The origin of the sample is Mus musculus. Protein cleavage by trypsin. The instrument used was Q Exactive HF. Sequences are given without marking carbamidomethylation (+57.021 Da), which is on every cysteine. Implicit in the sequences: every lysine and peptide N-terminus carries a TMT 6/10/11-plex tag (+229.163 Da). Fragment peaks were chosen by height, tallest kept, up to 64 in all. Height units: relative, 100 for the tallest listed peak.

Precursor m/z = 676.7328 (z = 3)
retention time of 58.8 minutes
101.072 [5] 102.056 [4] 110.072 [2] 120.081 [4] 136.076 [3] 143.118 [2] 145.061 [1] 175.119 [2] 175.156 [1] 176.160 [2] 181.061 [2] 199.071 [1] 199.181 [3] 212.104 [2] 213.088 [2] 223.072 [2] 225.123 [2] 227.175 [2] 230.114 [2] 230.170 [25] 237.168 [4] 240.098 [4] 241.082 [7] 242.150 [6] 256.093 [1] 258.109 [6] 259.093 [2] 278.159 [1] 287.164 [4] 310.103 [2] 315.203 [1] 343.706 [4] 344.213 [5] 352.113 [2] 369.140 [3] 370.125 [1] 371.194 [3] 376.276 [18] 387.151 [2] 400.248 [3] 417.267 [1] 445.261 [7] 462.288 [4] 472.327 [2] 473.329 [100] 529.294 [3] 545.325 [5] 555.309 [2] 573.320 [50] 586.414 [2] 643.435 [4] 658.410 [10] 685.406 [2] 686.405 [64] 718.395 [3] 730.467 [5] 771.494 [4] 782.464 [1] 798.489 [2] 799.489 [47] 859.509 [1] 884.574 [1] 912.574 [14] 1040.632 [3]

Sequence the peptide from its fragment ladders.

A neutral mass of 2027.177 Da follows from the precursor at m/z 676.7328 with charge 3+.

For the y series, read from the C-terminus and start from water plus a proton (19.018):
y1 376.276: +357.258 = K(+229.16)
y2 473.329: +97.053 = P
y3 586.414: +113.085 = L/I
y4 643.435: +57.021 = G
y5 730.467: +87.032 = S
y6 859.509: +129.042 = E
The gap from the last y ion to the whole peptide (MH+) is 1168.67, which corresponds to residues not identified by this step

From the N-terminus, the b series, with one proton (1.007) as its origin:
b1 344.213: +343.206 = N with the terminal +229.16
b2 445.261: +101.048 = T
b3 573.320: +128.059 = Q
b4 686.405: +113.085 = L/I
b5 799.489: +113.084 = L/I
b6 912.574: +113.085 = L/I
b7 1040.632: +128.058 = Q

b 1040.632 plus y 859.509 differs from the neutral mass plus two protons by 129.05 = E

Calculated mass 2027.167 Da; matched peptide NTQIIIQEESGIPK. Caveat: nothing in these steps tells L from I.

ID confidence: 0.99
Ions assigned:
* 376.276 = y1+
* 473.329 = y2+
* 237.168 = y2++
* 586.414 = y3+
* 643.435 = y4+
* 730.467 = y5+
* 859.509 = y6+
* 344.213 = b1+
* 445.261 = b2+
* 573.320 = b3+
* 686.405 = b4+
* 799.489 = b5+
* 912.574 = b6+
* 1040.632 = b7+
* 555.309 = b3-H2O+
* 782.464 = b5-NH3+
* 417.267 = a2+
* 545.325 = a3+
* 658.410 = a4+
* 771.494 = a5+
* 884.574 = a6+
* 145.061 = internal SG
* 199.181 = internal II-CO
* 212.104 = internal TQ-H2O
* 227.175 = internal II
* 230.114 = internal TQ
* 240.098 = internal QE-H2O
* 241.082 = internal EE-H2O
* 242.150 = internal QI
* 258.109 = internal QE
* 259.093 = internal EE
* 369.140 = internal QEE-H2O
* 371.194 = internal IQE
* 387.151 = internal QEE
* 101.072 = imm Q
* 102.056 = imm E
* 230.170 = cleaved tag